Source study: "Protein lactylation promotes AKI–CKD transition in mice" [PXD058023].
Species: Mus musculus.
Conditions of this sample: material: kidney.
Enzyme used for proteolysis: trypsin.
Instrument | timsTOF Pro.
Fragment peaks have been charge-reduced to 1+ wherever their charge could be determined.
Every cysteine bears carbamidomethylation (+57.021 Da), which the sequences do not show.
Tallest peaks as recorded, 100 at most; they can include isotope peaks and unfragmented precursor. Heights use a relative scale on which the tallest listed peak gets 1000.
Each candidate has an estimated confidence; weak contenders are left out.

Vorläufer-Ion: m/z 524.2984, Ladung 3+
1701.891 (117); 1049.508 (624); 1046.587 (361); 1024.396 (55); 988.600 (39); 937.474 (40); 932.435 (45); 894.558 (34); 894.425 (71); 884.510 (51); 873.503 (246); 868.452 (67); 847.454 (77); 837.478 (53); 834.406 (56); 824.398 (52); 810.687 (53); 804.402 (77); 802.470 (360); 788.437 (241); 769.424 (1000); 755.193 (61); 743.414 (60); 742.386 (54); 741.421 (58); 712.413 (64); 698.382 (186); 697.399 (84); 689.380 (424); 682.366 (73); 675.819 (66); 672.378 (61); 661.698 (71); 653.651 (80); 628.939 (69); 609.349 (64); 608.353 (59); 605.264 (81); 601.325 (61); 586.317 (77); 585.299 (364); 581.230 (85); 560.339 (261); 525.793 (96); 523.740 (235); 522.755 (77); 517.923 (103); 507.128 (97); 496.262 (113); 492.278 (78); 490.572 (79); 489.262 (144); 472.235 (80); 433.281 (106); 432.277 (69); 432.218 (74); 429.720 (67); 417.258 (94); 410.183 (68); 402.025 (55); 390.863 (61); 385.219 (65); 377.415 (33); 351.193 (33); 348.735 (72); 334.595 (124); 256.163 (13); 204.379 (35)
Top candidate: RVAEELALEQAK[+86.0368]K
Conf.: uncertain, 55%
Not ruled out: RVAEELALEQAKK[+86.0368] (outside chance, 35%)
Protein: MICOS complex subunit Mic19 (Chchd3, Q9CRB9); Position in protein: 65-77
Assignments (best match): 769.424 b7, 689.380 y5, 585.299 b5, 802.470 y6, 560.339 y4, 873.503 y7, 698.382 b6, 432.277 y3, 385.219 b7++, 741.421 a7